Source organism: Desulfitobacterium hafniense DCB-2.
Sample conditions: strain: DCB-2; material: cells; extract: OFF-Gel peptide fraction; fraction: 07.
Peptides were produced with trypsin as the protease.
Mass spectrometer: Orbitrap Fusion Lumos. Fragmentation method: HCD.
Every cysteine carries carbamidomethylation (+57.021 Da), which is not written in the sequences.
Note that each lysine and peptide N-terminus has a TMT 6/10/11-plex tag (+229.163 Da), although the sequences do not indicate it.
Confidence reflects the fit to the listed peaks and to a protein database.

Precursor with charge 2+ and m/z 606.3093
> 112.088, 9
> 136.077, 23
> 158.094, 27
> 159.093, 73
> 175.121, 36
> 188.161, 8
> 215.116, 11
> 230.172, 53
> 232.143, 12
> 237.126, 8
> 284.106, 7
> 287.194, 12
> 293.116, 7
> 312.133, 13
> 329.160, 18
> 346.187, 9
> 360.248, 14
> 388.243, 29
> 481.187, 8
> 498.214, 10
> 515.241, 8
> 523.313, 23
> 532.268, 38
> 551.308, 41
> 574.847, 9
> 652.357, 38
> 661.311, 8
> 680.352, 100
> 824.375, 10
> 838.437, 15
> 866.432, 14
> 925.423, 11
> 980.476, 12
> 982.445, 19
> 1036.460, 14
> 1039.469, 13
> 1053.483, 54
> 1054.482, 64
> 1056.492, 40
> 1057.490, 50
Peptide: GTYEWNGR
ID confidence: high
Monoisotopic mass: 1210.5934 Da | Precursor mass error: +8.8 ppm | Cleavages seen: 7 of 7 | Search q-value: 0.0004 | Source protein: LiaI-LiaF-like transmembrane region domain-containing protein (Dhaf_1234, B8G176) | Residues the ladder does not order: none
Annotation:
> 112.088, 9 imm R-NH3
> 136.077, 23 imm Y
> 158.094, 27 y1-NH3
> 159.093, 73 imm W
> 175.121, 36 y1
> 188.161, 8 n/a
> 215.116, 11 y2-NH3
> 230.172, 53 intact tag
> 232.143, 12 y2
> 237.126, 8 n/a
> 284.106, 7 n/a
> 287.194, 12 b1
> 293.116, 7 int YE
> 312.133, 13 n/a
> 329.160, 18 y3-NH3
> 346.187, 9 y3
> 360.248, 14 a2
> 388.243, 29 b2
> 481.187, 8 n/a
> 498.214, 10 n/a
> 515.241, 8 y4-NH3
> 523.313, 23 a3
> 532.268, 38 y4
> 551.308, 41 b3
> 574.847, 9 n/a
> 652.357, 38 a4
> 661.311, 8 y5
> 680.352, 100 b4
> 824.375, 10 y6
> 838.437, 15 a5
> 866.432, 14 b5
> 925.423, 11 y7
> 980.476, 12 b6
> 982.445, 19 n/a
> 1036.460, 14 n/a
> 1039.469, 13 n/a
> 1053.483, 54 n/a
> 1054.482, 64 n/a
> 1056.492, 40 n/a
> 1057.490, 50 n/a